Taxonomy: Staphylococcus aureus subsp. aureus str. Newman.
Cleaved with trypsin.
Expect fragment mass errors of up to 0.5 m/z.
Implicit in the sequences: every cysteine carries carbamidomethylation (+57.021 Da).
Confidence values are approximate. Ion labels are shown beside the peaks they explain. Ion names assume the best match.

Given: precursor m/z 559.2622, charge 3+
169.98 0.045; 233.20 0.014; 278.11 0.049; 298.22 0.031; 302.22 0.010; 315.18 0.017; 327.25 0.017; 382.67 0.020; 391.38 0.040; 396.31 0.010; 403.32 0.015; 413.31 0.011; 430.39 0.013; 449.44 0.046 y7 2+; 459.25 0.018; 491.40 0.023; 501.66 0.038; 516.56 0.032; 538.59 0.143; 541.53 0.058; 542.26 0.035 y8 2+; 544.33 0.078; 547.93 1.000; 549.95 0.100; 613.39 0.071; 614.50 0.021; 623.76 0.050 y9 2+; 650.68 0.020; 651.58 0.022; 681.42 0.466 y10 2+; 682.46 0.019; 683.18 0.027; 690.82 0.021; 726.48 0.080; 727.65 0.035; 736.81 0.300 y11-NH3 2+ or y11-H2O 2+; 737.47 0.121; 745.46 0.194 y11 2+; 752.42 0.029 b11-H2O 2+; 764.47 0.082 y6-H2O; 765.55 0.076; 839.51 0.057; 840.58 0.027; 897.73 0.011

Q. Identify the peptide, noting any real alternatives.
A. WQDYWDENK[+8.0142]TFK[+8.0142] 0.99